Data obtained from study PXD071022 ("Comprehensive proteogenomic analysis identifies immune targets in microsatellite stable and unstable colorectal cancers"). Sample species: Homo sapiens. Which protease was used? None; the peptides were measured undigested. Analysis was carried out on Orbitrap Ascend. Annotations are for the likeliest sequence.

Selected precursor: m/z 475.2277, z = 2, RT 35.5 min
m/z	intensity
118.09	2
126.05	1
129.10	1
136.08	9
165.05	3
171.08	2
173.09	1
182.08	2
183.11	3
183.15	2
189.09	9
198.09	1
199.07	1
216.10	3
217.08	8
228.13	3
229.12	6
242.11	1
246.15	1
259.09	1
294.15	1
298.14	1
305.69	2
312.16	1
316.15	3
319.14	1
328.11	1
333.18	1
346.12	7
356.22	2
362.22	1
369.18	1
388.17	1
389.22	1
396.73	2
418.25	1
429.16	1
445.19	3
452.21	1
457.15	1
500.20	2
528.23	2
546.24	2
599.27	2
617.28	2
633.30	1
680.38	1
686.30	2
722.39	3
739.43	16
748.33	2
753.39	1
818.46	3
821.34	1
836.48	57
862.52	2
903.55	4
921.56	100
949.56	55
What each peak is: 118.09 y1 +V, 246.15 y2 +Q, 333.18 y3 +S, 217.08 b2 +SE, 346.12 b3 +E, 445.19 b4 +V, 546.24 b5 +T, 617.28 b6 +A, 228.13 y2-H2O, 229.12 y2-NH3, 316.15 y3-NH3, 199.07 b2-H2O, 328.11 b3-H2O, 528.23 b5-H2O, 599.27 b6-H2O, 686.30 b7-H2O, 189.09 a2
Match: SEEVTASQV, very high, 99%
PTMs: none | Chemical formula: C38H64N10O18 | Mass error: +0.9 ppm | Share of listed intensity explained: 16% | Backbone bonds with an ion: 7 of 8 | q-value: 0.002 | Protein's organism: Homo sapiens | Observed mass: 948.441 Da